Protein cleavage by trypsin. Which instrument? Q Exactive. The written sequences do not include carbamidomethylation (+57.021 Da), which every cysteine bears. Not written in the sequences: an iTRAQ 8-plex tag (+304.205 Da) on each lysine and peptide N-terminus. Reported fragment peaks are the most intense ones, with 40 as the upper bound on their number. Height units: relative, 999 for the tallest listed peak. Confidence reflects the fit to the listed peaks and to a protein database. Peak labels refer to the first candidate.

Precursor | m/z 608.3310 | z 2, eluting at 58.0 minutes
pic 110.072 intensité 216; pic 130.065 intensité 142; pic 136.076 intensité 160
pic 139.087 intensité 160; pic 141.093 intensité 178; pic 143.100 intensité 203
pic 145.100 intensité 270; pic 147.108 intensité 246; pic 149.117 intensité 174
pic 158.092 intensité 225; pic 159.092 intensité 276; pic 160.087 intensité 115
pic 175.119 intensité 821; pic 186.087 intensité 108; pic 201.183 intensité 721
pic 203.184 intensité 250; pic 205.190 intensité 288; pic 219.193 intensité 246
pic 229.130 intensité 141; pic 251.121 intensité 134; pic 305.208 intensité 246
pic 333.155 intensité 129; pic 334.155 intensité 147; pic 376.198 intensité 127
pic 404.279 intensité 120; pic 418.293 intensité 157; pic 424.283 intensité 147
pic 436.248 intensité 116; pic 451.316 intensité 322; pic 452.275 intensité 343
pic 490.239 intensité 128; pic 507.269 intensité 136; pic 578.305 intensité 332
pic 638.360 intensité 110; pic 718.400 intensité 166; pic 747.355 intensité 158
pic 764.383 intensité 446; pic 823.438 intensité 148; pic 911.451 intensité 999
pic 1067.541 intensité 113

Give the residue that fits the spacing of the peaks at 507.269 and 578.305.
With a residue mass of 71.037, alanine (A) matches the gap of 71.036.

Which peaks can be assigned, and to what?
- y1, 175.119
- y4, 507.269
- y5, 578.305
- y6, 764.383
- b2, 638.360
- b4, 823.438
- y1-NH3, 158.092
- y2-NH3, 229.130
- y3-NH3, 376.198
- y4-NH3, 490.239
- y6-NH3, 747.355
- a1, 424.283
- ANF internal, 333.155
- imm(W), 159.092

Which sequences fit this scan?
FWANFAR
Match confidence: near certain
Lower-ranked matches: none

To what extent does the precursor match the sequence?
We calculate m/z 608.3324, so the error is -2.4 ppm.

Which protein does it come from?
Liver carboxylesterase 1 (CES1, P23141), residues 499 to 505.